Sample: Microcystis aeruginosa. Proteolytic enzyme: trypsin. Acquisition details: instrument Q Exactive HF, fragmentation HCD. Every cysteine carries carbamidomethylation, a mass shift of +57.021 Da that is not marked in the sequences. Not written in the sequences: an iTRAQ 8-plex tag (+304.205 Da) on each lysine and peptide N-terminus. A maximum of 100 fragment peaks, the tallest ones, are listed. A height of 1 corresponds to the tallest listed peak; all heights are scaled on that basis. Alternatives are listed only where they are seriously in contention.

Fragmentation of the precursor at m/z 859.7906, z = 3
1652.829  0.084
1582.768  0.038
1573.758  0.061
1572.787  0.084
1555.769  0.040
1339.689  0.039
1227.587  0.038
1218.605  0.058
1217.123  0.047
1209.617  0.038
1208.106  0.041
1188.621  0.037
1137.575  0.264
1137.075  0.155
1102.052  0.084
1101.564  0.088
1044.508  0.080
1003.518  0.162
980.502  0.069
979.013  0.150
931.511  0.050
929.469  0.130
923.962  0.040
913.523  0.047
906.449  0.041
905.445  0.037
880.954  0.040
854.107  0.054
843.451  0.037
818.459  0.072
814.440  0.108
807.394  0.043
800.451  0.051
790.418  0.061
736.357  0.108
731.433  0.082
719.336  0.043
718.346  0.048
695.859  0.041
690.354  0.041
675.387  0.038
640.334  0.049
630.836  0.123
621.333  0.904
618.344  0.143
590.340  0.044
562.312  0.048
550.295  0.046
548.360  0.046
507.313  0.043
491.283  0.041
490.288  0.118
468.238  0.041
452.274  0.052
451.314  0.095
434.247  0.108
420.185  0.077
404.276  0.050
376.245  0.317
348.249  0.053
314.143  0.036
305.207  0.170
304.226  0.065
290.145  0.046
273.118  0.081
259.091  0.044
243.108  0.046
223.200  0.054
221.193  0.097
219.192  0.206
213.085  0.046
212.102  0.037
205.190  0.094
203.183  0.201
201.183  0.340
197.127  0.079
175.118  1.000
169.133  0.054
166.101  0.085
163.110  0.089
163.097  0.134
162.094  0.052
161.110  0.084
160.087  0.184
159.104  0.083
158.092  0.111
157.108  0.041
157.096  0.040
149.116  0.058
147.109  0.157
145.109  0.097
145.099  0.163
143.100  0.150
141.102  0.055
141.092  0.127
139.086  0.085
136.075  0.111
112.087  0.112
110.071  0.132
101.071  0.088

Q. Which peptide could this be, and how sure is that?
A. ANQLSLQEETRPVAN[Deamidated]ALFDR, secure

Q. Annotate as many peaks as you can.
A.
immonium Q 101.071
immonium R-NH3 112.087
y(1)-H2O 157.108
y(1)-NH3 158.092
y(1) 175.118
y(2)-NH3 273.118
y(2) 290.145
a(1) 348.249
b(1) 376.245
y(3)-NH3 420.185
b(2) 490.288
y(4) 550.295
b(3) 618.344
y(5) 621.333
y(11)++ 630.836
y(6)-H2O 718.346
y(6)-NH3 719.336
b(4) 731.433
y(6) 736.357
b(5)-H2O 800.451
y(7) 807.394
b(5) 818.459
p-NH3+++ 854.107
y(8) 906.449
b(6)-H2O 913.523
y(16)++ 923.962
b(15)++ 979.013
y(17)++ 980.502
y(9) 1003.518
y(19)++ 1101.564

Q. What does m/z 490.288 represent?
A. The peak at m/z 490.288 comes from b(2), that is, the first 2 residues (AN), charge 1+.

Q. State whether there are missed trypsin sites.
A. Zero missed sites.

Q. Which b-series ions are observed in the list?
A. b1, b2, b3, b4, b5 and b15.

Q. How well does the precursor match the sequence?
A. A theoretical m/z of 859.7907 puts the error at -0.1 ppm.